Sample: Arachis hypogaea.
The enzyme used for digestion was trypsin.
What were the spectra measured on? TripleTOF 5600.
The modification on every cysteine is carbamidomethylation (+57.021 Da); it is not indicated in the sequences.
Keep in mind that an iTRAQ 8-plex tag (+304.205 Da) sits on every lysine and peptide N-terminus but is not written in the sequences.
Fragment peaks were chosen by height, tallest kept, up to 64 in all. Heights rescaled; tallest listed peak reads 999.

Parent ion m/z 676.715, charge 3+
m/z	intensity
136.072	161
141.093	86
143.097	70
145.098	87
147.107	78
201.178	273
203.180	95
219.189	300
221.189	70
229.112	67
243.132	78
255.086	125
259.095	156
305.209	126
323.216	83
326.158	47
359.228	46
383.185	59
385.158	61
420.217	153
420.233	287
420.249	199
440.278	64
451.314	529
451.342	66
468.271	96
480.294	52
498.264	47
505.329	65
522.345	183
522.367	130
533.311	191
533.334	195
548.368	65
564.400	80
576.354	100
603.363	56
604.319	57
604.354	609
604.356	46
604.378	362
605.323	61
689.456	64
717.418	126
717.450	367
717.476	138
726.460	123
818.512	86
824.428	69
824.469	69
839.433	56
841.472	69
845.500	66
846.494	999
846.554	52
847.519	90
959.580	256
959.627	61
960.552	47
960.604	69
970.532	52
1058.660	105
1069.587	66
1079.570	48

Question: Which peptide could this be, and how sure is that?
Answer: DLALELVEN(deam)GFAK (very high)

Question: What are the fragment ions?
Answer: 451.314 is y1 +K, 522.345 is y2 +A, 841.472 is y5 +N(deam)GF, 970.532 is y6 +E, 1069.587 is y7 +V, 420.233 is b1 +D, 604.356 is b3 +LA, 717.450 is b4 +L, 846.494 is b5 +E, 959.580 is b6 +L, 1058.660 is b7 +V, 505.329 is a2, 576.354 is a3, 689.456 is a4

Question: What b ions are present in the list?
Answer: b1, b3, b4, b5, b6 and b7.

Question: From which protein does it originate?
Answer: Ribonuclease (Ahy_B03g063846, A0A444ZY78), residues 317 to 329 (not unique: other genes encoding it, 1).

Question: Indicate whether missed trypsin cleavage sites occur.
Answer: None were missed.